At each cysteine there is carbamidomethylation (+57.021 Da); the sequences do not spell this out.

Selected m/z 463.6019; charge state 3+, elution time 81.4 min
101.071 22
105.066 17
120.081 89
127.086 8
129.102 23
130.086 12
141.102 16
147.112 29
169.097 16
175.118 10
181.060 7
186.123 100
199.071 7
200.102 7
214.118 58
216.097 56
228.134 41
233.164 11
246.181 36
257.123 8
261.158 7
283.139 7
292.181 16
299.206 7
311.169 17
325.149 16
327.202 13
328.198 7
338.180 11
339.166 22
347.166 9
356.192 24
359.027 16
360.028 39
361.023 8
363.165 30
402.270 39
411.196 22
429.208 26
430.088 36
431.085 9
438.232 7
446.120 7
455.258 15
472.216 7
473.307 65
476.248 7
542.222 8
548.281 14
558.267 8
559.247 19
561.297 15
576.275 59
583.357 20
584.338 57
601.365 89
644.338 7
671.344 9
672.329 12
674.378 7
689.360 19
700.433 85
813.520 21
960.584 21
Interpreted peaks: 147.112 is y1 +K; 246.181 is y2 +V; 402.270 is y4 +GV; 473.307 is y5 +A; 601.365 is y6 +Q; 700.433 is y7 +V; 813.520 is y8 +L; 960.584 is y9 +F; 214.118 is b2 +NV; 429.208 is b4 +SQ; 576.275 is b5 +F; 689.360 is b6 +L; 129.102 is y1-H2O; 130.086 is y1-NH3; 584.338 is y6-NH3; 283.139 is b3-H2O; 411.196 is b4-H2O; 558.267 is b5-H2O; 559.247 is b5-NH3; 671.344 is b6-H2O; 672.329 is b6-NH3; 186.123 is a2; 548.281 is a5; 200.102 is int. QA; 216.097 is int. SQ; 228.134 is int. VQ; 233.164 is int. FL-CO; 257.123 is int. QAG; 261.158 is int. FL; 327.202 is int. AGVV; 356.192 is int. VQAG; 363.165 is int. SQF; 476.248 is int. SQFL; 101.071 is immonium Q; 120.081 is immonium F
Shortlist:
- NVSQFLVQAGVVK	99%
Mods: none
Monoisotopic mass: 1387.7823 Da
Intensity explained: 75%
Backbone bonds with an ion: 9 of 12
Neutral mass: 1387.784 Da
Stretches of unproven order: N1-V2, S3-Q4, G10-V11

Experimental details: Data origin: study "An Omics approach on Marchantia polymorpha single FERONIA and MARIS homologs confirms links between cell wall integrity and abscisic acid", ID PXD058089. Origin (species): Marchantia polymorpha. Recorded for this sample: run type: fraction series; material: thallus with rhizoids; pooled conditions: Tak-1, Tak-2, Mpfer-1, Mpmri-1; extract: strong cation exchange fractionation; fraction: SCX fraction 8. The proteins underwent trypsin digestion. How were the spectra acquired? On Q Exactive Plus, using HCD.